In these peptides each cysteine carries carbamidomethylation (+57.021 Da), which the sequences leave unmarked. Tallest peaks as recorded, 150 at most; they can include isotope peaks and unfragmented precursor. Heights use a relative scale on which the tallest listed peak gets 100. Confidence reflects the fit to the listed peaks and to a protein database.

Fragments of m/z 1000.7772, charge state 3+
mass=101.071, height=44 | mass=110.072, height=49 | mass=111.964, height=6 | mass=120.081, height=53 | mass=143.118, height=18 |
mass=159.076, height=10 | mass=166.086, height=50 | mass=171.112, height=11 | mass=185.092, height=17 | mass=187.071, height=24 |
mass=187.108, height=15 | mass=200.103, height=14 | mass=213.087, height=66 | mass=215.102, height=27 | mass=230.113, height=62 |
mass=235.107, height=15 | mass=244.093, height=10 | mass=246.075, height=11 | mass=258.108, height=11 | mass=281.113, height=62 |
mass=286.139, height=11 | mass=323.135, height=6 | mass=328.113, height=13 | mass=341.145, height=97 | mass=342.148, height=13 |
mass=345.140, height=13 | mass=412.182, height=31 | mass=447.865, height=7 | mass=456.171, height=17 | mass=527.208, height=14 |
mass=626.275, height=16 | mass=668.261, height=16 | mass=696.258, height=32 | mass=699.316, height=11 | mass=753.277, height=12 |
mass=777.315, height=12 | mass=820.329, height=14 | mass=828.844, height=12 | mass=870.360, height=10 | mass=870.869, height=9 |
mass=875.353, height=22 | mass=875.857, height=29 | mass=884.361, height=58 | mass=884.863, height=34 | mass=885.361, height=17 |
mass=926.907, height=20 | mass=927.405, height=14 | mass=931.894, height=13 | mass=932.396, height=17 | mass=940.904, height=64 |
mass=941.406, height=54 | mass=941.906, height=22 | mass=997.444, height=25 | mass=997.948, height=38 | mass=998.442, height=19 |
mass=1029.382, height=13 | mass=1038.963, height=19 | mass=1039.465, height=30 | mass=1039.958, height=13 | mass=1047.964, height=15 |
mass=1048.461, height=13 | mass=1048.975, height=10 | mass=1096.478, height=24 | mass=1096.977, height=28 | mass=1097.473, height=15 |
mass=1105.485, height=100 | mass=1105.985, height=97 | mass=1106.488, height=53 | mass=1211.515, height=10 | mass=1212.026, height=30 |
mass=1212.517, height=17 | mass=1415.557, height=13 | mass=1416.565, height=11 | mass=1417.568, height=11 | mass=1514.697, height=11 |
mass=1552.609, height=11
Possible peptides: {"GEAEDGHGFEGTLDHSQLLTDPDQAVDF": "secure"}
Mods: none
Calculated monoisotopic mass: 2999.3057 Da
Mass error: +1.4 ppm
Explained intensity: 90%
Cleavages seen: 16 of 27
Protein match: Fructose-1,6-bisphosphate aldolase (cbbA, Q8VW88)
Protein's organism: Synechococcus elongatus
Measured neutral mass: 2999.310 Da
Order not fixed by the main ion series: G1-E2, E4-H7, F9-E10, G11-D14, P22-D23, Q24-V26
What each peak is:
166.09 y1 +F
281.11 y2 +D
187.07 b2 +GE
258.11 b3 +A
696.26 b7
753.28 b8 +G
1029.38 b10 +FE
1415.56 b14
1552.61 b15 +H
820.33 b16^2 +S
884.36 b17^2 +Q
940.90 b18^2 +L
997.44 b19^2 +L
1047.96 b20^2 +T
1105.49 b21^2 +D
1211.52 b23^2 +PD
875.35 b17-18^2
875.86 b17-17^2
931.89 b18-18^2
932.40 b18-17^2
1038.96 b20-18^2
1039.47 b20-17^2
1096.48 b21-18^2
159.08 a2
230.11 a3
668.26 a7
143.12 internal AV-28
171.11 internal AV
185.09 internal DP-28
187.11 internal VD-28
200.10 internal QA
213.09 internal DP
215.10 internal VD
244.09 internal DQ
286.14 internal AVD
328.11 internal DPD
341.15 internal PDQ
412.18 internal PDQA
456.17 internal DPDQ
626.28 internal PDQAVD
101.07 immonium Q
110.07 immonium H
120.08 immonium F
342.15 internal PDQ isotope
884.86 b17^2 isotope
885.36 b17^2 2nd isotope
941.41 b18^2 isotope
941.91 b18^2 2nd isotope
997.95 b19^2 isotope
998.44 b19^2 2nd isotope
1039.96 b20-17^2 isotope
1048.46 b20^2 isotope
1096.98 b21-18^2 isotope
1097.47 b21-18^2 2nd isotope
1105.99 b21^2 isotope
1106.49 b21^2 2nd isotope
1212.03 b23^2 isotope
1416.57 b14 isotope
1417.57 b14 2nd isotope

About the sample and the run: The sample was sourced from Synechococcus elongatus PCC 7942 = FACHB-805. The sample: strain: PCC 7942; material: isolated thylakoid membranes; genotype: wild type; medium: BG11; treatment: growth light (40 µmol photons m-2 s-1); time: 14 days. Protein digestion was performed with trypsin. Source instrument: Q Exactive.